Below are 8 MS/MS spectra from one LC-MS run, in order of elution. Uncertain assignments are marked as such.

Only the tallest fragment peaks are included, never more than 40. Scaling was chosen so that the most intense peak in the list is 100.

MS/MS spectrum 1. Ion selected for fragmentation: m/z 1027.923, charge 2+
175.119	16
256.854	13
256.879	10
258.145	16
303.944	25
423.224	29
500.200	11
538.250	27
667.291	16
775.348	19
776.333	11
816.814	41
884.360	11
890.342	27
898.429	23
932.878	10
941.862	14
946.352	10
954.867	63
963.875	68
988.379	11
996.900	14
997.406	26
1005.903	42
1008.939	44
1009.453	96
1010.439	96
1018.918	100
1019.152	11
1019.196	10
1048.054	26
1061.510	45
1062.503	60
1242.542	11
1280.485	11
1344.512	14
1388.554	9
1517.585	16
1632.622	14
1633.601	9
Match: SAETEKEMANMKEDFEK, carrying a calcium ion in place of two protons (+37.947 Da) at an undetermined site (confidence 40%)
Precursor neutral mass: 2053.831 Da
Assignments: 423.22 (y3); 538.25 (y4); 667.29 (y5); 1242.54 (y10); 884.36 (y14²⁺); 1388.55 (b12); 1517.59 (b13); 1632.62 (b14); 816.81 (b14²⁺); 890.34 (b15²⁺); 954.87 (b16²⁺); 258.15 (y2-H2O); 500.20 (b5-H2O); 946.35 (b16-NH3²⁺); 1018.92 (precursor-H2O²⁺)

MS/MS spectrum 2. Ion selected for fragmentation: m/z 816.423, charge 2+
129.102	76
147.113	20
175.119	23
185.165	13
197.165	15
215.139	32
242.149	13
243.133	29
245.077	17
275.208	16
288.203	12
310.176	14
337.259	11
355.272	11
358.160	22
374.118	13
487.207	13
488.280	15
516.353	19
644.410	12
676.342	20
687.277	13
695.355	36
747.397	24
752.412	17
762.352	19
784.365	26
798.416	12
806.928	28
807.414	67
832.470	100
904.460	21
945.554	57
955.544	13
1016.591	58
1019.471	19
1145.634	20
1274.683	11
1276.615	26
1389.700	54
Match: IEDEQ[+0.9840]ALGMQLQKK (confidence 99%)
Molecular formula: C69H118N18O25S
Intensity explained: 67%
Cleavages seen: 10 of 13
Precursor neutral mass: 1630.831 Da
Assignments: 147.11 (y1); 275.21 (y2); 516.35 (y4); 644.41 (y5); 832.47 (y7); 945.55 (y8); 1016.59 (y9); 1145.63 (y10); 1274.68 (y11); 1389.70 (y12); 695.36 (y12²⁺); 243.13 (b2); 358.16 (b3); 487.21 (b4); 687.28 (b6); 129.10 (y1-H2O); 215.14 (a2); 807.41 (precursor-H2O²⁺); 242.15 (internal QL); 245.08 (internal ED); 374.12 (internal EDE)

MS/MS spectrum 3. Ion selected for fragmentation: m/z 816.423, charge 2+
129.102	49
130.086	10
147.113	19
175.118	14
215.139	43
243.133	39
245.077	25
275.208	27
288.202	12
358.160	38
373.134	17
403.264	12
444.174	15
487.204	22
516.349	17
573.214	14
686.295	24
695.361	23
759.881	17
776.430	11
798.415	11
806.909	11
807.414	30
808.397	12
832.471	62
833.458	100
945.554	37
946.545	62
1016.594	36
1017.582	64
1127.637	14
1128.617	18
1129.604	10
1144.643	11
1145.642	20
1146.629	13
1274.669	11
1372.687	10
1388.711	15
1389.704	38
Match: IEDEQALGMQ[+0.9840]LQKK (confidence 95%)
Molecular formula: C69H118N18O25S
Intensity explained: 74%
Cleavages seen: 12 of 13
Precursor neutral mass: 1630.831 Da
Assignments: 147.11 (y1); 275.21 (y2); 403.26 (y3); 516.35 (y4); 776.43 (y6); 833.46 (y7); 946.55 (y8); 1017.58 (y9); 1145.64 (y10); 1274.67 (y11); 1389.70 (y12); 695.36 (y12²⁺); 759.88 (y13²⁺); 243.13 (b2); 358.16 (b3); 487.20 (b4); 686.30 (b6); 129.10 (y1-H2O); 130.09 (y1-NH3); 1128.62 (y10-NH3); 1372.69 (y12-NH3); 215.14 (a2); 807.41 (precursor-H2O²⁺); 245.08 (internal ED); 373.13 (internal DEQ); 444.17 (internal DEQA)

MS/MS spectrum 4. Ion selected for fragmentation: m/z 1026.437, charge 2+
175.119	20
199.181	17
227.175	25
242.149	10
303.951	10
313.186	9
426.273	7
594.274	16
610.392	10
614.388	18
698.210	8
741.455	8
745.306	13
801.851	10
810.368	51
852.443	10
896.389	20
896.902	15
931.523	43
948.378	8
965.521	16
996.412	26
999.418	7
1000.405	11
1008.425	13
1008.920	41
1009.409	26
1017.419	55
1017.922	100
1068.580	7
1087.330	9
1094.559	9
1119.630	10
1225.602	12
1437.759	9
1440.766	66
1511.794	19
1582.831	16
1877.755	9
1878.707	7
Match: no confident match
Precursor neutral mass: 2050.859 Da

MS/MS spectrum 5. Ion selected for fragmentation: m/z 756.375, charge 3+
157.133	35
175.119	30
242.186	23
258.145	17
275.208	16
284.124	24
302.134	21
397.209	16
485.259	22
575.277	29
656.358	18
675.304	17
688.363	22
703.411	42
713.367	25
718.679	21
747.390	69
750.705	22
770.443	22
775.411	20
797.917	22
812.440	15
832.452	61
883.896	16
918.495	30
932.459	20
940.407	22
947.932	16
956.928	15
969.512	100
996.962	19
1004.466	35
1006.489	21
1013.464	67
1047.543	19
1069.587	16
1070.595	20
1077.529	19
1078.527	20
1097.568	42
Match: IKLEQQVDDLEGSLEQEKK plus a calcium ion in place of two protons (+37.947 Da), site not determined (confidence 40%)
Precursor neutral mass: 2266.103 Da
Assignments: 275.21 (y2); 918.50 (y8); 1047.54 (y9); 956.93 (y16²⁺); 1013.46 (y17²⁺); 1077.53 (y18²⁺); 718.68 (y18³⁺); 242.19 (b2); 675.30 (b11²⁺); 996.96 (b17²⁺); 258.15 (y4-NH3²⁺); 947.93 (y16-H2O²⁺); 1004.47 (y17-H2O²⁺); 750.71 (precursor-NH3³⁺)

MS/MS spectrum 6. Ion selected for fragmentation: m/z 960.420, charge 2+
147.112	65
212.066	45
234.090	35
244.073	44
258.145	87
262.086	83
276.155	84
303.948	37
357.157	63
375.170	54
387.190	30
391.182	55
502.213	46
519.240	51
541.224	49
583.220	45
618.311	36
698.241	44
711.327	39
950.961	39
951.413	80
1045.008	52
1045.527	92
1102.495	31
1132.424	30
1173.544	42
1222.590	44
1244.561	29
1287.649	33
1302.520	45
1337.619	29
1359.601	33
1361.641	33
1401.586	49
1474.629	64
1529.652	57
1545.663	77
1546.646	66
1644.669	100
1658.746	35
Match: C[+57.0215]TLADDAAYEVAVQDEK + a sodium ion in place of a proton (+21.982 Da) (site open) (confidence 90%)
Source protein: Myosin-binding protein C, fast-type (Mybpc2, Q5XKE0)
Precursor neutral mass: 1918.825 Da
Assignments: 147.11 (y1); 276.16 (y2); 391.18 (y3); 519.24 (y4); 618.31 (y5); 1102.50 (y9); 1173.54 (y10); 1244.56 (y11); 1359.60 (y12); 1474.63 (y13); 1545.66 (y14); 1658.75 (y15); 262.09 (b2); 375.17 (b3); 1132.42 (b10); 1302.52 (b12); 1401.59 (b13); 1529.65 (b14); 1644.67 (b15); 258.15 (y2-H2O); 502.21 (y4-NH3); 244.07 (b2-H2O); 357.16 (b3-H2O); 234.09 (a2); 951.41 (precursor-H2O²⁺)

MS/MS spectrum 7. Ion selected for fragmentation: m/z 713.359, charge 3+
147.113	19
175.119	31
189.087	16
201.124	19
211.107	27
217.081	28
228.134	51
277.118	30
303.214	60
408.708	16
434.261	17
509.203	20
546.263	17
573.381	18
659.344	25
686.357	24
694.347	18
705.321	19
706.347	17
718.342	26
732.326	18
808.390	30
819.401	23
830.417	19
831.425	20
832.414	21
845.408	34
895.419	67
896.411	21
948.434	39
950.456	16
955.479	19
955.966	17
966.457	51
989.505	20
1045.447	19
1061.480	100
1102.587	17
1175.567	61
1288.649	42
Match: VQTMFEILLNENSEADKR with an M+1 precursor (confidence 90%)
Molecular formula: C91H149N25O32S
Intensity explained: 32%
Cleavages seen: 7 of 17
Source protein: Protein unc-45 homolog B (Unc45b, Q8CGY6)
Precursor neutral mass: 2137.055 Da (M+1 peak)
Assignments: 175.12 (y1); 303.21 (y2); 819.40 (y7); 948.43 (y8); 1175.57 (y10); 1288.65 (y11); 228.13 (b2); 1045.45 (y9-NH3); 830.42 (y14-H2O²⁺); 211.11 (b2-NH3)

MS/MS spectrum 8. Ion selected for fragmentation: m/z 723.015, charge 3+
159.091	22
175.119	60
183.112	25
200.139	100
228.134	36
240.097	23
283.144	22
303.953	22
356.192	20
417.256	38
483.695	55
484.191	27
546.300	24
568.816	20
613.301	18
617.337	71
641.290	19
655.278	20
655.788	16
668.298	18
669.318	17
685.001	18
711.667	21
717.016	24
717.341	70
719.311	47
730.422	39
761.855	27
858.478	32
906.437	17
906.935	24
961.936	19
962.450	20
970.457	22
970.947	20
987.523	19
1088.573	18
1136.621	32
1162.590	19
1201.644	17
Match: NLQQEISDLTEQIAEGGKR and a calcium ion in place of two protons (+37.947 Da), position not fixed by the fragments (confidence 90%)
Precursor neutral mass: 2166.023 Da
Assignments: 175.12 (y1); 417.26 (y4); 546.30 (y5); 617.34 (y6); 730.42 (y7); 858.48 (y8); 987.52 (y9); 1088.57 (y10); 1201.64 (y11); 906.44 (y16²⁺); 970.46 (y17²⁺); 685.00 (y18³⁺); 228.13 (b2); 356.19 (b3); 613.30 (b5); 961.94 (y17-NH3²⁺); 200.14 (a2); 717.02 (precursor-H2O³⁺); 717.34 (precursor-NH3³⁺); 906.94 (y16²⁺ isotope)

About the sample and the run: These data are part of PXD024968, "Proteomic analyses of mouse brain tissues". The sample derives from Mus musculus. The protein sample was treated with trypsin for digestion. Instrument = Q Exactive HF; fragmentation = HCD.